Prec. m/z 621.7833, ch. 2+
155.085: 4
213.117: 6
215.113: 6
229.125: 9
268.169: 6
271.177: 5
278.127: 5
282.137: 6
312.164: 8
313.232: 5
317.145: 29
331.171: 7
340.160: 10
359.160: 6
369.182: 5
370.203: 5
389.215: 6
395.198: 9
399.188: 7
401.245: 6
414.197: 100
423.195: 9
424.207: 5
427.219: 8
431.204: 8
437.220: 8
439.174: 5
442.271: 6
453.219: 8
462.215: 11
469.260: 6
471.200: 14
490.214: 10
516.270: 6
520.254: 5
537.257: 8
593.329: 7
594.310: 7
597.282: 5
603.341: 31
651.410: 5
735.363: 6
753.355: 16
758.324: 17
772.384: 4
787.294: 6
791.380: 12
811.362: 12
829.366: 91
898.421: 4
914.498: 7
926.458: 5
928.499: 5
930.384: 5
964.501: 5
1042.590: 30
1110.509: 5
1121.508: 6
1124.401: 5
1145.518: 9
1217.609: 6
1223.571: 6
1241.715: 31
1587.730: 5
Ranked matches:
* MPGGFPGGGAPPSGG (probable)
Elemental formula: C54H79N15O17S; Monoisotopic mass: 1241.5499 Da; Share of listed intensity explained: 42%; Backbone bonds with an ion: 5 of 14; Protein match: Heat shock cognate 71 kDa protein (HSPA8, P11142); Protein positions: 621-635; Measured neutral mass: 1241.552 Da; Residues whose order the peaks leave open: M1-F5, P6-G9, P12-S13
Identified fragments:
155.085: 4 (unknown)
213.117: 6 (unknown)
215.113: 6 (unknown)
229.125: 9 (unknown)
268.169: 6 (unknown)
271.177: 5 (unknown)
278.127: 5 (unknown)
282.137: 6 (unknown)
312.164: 8 (unknown)
313.232: 5 (unknown)
317.145: 29 (y4)
331.171: 7 (unknown)
340.160: 10 (internal PGGGA)
359.160: 6 (unknown)
369.182: 5 (unknown)
370.203: 5 (unknown)
389.215: 6 (unknown)
395.198: 9 (unknown)
399.188: 7 (unknown)
401.245: 6 (unknown)
414.197: 100 (y5)
423.195: 9 (unknown)
424.207: 5 (unknown)
427.219: 8 (unknown)
431.204: 8 (unknown)
437.220: 8 (unknown)
439.174: 5 (unknown)
442.271: 6 (unknown)
453.219: 8 (unknown)
462.215: 11 (a5)
469.260: 6 (unknown)
471.200: 14 (unknown)
490.214: 10 (b5)
516.270: 6 (unknown)
520.254: 5 (unknown)
537.257: 8 (unknown)
593.329: 7 (unknown)
594.310: 7 (unknown)
597.282: 5 (unknown)
603.341: 31 (unknown)
651.410: 5 (unknown)
735.363: 6 (unknown)
753.355: 16 (y10)
758.324: 17 (b9)
772.384: 4 (unknown)
787.294: 6 (unknown)
791.380: 12 (unknown)
811.362: 12 (b10-H2O)
829.366: 91 (b10)
898.421: 4 (unknown)
914.498: 7 (unknown)
926.458: 5 (unknown)
928.499: 5 (unknown)
930.384: 5 (unknown)
964.501: 5 (unknown)
1042.590: 30 (unknown)
1110.509: 5 (b13)
1121.508: 6 (unknown)
1124.401: 5 (unknown)
1145.518: 9 (unknown)
1217.609: 6 (unknown)
1223.571: 6 (unknown)
1241.715: 31 (unknown)
1587.730: 5 (unknown)

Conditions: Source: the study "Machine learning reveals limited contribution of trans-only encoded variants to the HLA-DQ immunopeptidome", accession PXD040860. This sample is of Homo sapiens origin. Experimental condition: run type: fraction series; strain: IHW09043; material: HLA-homozygous B lymphoblastoid cells; medium: RPMI with 15% fetal bovine serum and sodium pyruvate; extract: HLA-DQ-bound peptides (SPVL3 antibody affinity eluate); fraction: RP-HPLC fraction 19. Digestion enzyme: none used. These spectra were measured on TripleTOF 5600.